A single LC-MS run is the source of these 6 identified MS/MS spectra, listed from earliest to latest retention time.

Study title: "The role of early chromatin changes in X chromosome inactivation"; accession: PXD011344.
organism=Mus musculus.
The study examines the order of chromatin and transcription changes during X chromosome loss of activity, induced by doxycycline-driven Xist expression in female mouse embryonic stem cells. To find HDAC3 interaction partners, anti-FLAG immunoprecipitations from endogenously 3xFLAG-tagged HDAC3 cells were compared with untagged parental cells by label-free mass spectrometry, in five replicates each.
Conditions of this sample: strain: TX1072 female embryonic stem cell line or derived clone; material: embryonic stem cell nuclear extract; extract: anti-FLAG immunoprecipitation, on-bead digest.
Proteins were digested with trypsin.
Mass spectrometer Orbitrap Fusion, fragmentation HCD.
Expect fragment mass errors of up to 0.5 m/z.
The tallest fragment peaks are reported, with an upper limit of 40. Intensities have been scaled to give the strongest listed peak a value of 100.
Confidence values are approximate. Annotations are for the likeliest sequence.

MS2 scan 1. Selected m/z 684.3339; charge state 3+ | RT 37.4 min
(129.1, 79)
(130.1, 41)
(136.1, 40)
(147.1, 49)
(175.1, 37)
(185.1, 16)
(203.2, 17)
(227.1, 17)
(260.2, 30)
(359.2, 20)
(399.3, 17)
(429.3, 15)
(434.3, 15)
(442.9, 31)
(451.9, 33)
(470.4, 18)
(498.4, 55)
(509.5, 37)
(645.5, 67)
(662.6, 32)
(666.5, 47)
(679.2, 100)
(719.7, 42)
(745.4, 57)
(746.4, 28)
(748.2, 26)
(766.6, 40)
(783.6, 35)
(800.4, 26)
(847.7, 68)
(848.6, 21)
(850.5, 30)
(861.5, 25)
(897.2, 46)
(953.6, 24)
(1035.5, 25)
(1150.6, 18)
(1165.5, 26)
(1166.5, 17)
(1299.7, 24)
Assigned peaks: y1-H2O 129.1; y1 147.1; y2 260.2; y4-NH3 429.3; y14^2 783.6
Shortlist:
  EQIDNLAMRSFGENDALK | 90%
PTMs: none
Matched intensity: 15%
Source protein: E3 ubiquitin-protein ligase RLIM (Rlim, Q9WTV7)

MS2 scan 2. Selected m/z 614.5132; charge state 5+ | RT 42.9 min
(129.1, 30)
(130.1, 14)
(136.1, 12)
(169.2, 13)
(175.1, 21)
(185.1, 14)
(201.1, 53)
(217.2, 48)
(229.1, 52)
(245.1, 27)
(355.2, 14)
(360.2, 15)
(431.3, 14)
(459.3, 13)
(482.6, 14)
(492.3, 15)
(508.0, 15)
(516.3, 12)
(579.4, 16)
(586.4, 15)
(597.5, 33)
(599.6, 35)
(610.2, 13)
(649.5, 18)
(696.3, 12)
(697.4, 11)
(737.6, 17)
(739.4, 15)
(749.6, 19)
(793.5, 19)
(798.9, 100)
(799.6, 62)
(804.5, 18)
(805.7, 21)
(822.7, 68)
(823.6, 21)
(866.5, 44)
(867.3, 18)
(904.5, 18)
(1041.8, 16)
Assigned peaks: y1-H2O 129.1; a2 201.1; b2 229.1; b3 360.2; y5 431.3; y9^2 459.3; y12^2 649.5; y20^3 737.6; y14^2 749.6; y22^3 798.9; y23^3 822.7; y24^3 866.5; y19^2 1041.8
Shortlist:
  VEMLMAPSKEQDVLLSHQDTKQEGGLGK | 90%
PTMs: none
Matched intensity: 46%
Source protein: Kinectin (Ktn1, Q61595)

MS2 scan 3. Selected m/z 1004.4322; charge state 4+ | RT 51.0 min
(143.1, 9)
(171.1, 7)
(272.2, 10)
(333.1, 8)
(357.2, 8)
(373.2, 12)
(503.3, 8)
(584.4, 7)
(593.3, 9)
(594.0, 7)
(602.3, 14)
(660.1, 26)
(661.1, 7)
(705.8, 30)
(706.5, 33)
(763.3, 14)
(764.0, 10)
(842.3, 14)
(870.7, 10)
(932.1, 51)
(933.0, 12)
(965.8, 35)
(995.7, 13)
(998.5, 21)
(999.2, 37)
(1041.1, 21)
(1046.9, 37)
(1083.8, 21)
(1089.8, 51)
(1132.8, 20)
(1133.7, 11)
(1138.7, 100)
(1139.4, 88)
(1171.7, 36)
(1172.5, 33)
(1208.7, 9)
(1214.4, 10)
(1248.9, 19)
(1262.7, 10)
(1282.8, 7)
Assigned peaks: a2 143.1; b2 171.1; y2 or b3 272.2; b4-H2O 357.2; y3 373.2; b5 503.3; y11^2 593.3; b6 602.3; y13^2 705.8; y14^2 763.3; y23^3 842.3; y16^2 870.7; y26^3 932.1; y27^3 965.8; y19^2 1041.1; y29^3 1046.9; y30^3 1089.8; b21^2 or y31^3 1138.7; y32^3 1171.7; y33^3 1214.4; y34^3 or b35^3 1248.9; y23^2 1262.7
Shortlist:
  GLTCQVFEQDTPGDERTGPEDVDDPQHCSGSPEDTPR | 99%
PTMs: none
Matched intensity: 58%

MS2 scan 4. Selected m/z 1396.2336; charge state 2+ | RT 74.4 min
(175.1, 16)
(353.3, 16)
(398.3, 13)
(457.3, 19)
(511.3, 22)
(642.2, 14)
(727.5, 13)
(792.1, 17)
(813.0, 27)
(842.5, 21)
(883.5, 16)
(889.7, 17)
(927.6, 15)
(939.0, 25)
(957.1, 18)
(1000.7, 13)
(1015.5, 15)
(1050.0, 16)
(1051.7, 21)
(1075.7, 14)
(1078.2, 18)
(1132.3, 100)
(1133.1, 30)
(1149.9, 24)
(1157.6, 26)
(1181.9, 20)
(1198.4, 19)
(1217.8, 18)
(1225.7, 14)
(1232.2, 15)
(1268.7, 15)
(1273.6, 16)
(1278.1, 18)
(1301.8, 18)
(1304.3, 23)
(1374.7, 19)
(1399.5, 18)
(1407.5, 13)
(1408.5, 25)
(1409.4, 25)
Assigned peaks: y1 175.1; y4 457.3; b6-H2O 511.3; y6 642.2; y8 842.5; b12-H2O 1051.7; b22^2 1075.7; y22^2 1132.3; y11 1157.6; y23^2 1181.9; y25^2 1268.7; y26^2 1304.3
Shortlist:
  ALASSVPGATTLLSLHDSEVSLNAPANR | 90%
PTMs: none
Matched intensity: 38%
Source protein: NHS-like protein 1 (Nhsl1, Q8CAF4)

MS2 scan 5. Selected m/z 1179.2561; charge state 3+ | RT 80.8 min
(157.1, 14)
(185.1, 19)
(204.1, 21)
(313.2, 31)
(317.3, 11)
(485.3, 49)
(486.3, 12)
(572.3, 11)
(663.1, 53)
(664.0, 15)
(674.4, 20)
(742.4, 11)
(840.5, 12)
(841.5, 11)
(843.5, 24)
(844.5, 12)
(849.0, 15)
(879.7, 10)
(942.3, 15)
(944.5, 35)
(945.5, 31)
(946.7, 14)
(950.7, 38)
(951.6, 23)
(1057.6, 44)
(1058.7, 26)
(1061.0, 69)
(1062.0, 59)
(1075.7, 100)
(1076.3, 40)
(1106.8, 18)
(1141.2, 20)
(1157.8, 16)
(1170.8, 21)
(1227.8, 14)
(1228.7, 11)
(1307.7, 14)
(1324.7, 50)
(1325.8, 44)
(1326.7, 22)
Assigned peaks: a2 157.1; b2 185.1; y2 204.1; b3 313.2; y3 317.3; y5 485.3; y5 13C 486.3; y13^2 663.1; y7 742.4; y8 843.5; y8 13C 844.5; y9 944.5; y10 1057.6; y10 13C 1058.7; b9 or y29^3 1075.7; b19^2 1106.8; y22-H2O^2 1157.8; y11 1170.8; y12 1227.8; y12 13C 1228.7; y13-NH3 1307.7; y13 1324.7; y13 13C 1325.8
Shortlist:
  LAQPPEFYEEAKLDDTSYNPGLLTTQEPAIGK | 90%
PTMs: none
Matched intensity: 60%
Source protein: Junctional cadherin 5-associated protein (Jcad, Q5DTX6)

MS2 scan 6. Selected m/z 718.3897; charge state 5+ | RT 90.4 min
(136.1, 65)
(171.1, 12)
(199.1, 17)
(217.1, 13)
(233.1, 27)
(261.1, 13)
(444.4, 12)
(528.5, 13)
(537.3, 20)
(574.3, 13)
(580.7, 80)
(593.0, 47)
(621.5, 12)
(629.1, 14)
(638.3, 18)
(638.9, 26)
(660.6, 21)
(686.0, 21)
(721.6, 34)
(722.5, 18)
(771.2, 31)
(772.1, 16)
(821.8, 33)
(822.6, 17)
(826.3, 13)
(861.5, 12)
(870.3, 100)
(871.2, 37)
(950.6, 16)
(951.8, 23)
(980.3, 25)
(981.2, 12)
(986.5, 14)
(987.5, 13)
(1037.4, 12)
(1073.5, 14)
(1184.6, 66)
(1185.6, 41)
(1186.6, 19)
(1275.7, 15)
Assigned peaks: imm. Y 136.1; a2 233.1; b2 261.1; b5-H2O or b10-H2O^2 528.5; b10^2 537.3; y16^3 580.7; y10^2 593.0; b12^2 638.3; y13^2 721.6; y14^2 771.2; y15^2 821.8; y16^2 870.3; y8 950.6; y17^2 951.8; y18^2 980.3; b9 986.5; b10 1073.5; y10 1184.6; y10 13C 1185.6; b12 1275.7
Shortlist:
  FLEGVRNVASVCLQIGYPTVASVPHSIINGYKR | 90%
PTMs: none
Matched intensity: 68%
Source protein: Large ribosomal subunit protein uL10 (Rplp0, P14869)